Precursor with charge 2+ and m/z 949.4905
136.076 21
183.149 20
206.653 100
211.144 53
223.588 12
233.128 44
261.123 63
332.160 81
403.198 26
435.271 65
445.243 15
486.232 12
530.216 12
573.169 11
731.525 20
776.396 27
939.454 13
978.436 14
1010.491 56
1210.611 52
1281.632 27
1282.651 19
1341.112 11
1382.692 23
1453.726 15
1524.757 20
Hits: {"IPYAATASIAYPEDFIR": "firm"}
Calculated monoisotopic mass: 1896.9622 Da
Intensity explained: 75%
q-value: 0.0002
From protein: Ketoisovalerate oxidoreductase subunit VorB (vorB, Q51802)
Residues: 187-203
What each peak is:
136.076 21 immonium Y
183.149 20 a(2)
206.653 100 ?
211.144 53 b(2)
223.588 12 ?
233.128 44 PY-CO internal
261.123 63 PY internal
332.160 81 PYA internal
403.198 26 PYAA internal
435.271 65 y(3)
445.243 15 b(4)
486.232 12 ?
530.216 12 ?
573.169 11 ?
731.525 20 ?
776.396 27 y(6)
939.454 13 y(7)
978.436 14 ?
1010.491 56 y(8)
1210.611 52 y(10)
1281.632 27 y(11)
1282.651 19 ?
1341.112 11 ?
1382.692 23 y(12)
1453.726 15 y(13)
1524.757 20 y(14)

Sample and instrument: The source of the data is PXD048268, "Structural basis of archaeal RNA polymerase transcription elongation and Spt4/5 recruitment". Sample source (organism): Pyrococcus furiosus. Experimental condition: strain: HisOnly; material: His-tag affinity eluate from cell lysate; genotype: plasmid expressing 6xHis-tag only; treatment: pulldown bait: His-tag only (control); time: 12 hours growth; medium: half-strength SME with yeast extract, peptone, pyruvate; setting: 95 °C, anaerobic. Proteolysis: trypsin. The measurements were made on Q Exactive HF.